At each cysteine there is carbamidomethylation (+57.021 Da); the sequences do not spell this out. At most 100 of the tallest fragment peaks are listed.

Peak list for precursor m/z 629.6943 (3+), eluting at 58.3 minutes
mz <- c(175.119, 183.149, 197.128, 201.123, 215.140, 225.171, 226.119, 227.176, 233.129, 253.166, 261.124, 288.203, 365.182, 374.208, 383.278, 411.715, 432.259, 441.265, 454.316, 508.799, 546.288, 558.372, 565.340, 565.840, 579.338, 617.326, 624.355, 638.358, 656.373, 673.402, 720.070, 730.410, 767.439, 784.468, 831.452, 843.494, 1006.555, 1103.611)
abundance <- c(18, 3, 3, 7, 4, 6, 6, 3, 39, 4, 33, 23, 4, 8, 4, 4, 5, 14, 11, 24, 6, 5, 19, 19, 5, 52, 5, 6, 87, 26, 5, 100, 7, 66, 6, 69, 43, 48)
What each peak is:
m/z 175.119: y1
m/z 227.176: IL internal
m/z 233.129: PY-CO internal
m/z 253.166: b2-NH3
m/z 261.124: PY internal
m/z 288.203: y2
m/z 374.208: PYI internal
m/z 383.278: b3
m/z 432.259: b8-H2O++
m/z 441.265: b8++
m/z 454.316: b4
m/z 546.288: y4
m/z 579.338: b10++
m/z 617.326: y5
m/z 638.358: b6-H2O
m/z 656.373: b6
m/z 730.410: y6
m/z 767.439: b7-NH3
m/z 784.468: b7
m/z 843.494: y7
m/z 1006.555: y8
m/z 1103.611: y9
First choice: RILASDKPYILAEELR, secure, 99%
Theoretical neutral mass: 1886.0625 Da; Bond coverage: 11 of 15; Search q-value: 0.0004; Order not shown by the fragments: R1-L3, S5-D6

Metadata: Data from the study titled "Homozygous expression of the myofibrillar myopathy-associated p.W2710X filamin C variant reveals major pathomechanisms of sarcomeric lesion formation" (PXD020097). Sample from Mus musculus. Proteins were cut into peptides with trypsin. Measurements were performed with Q Exactive as the instrument.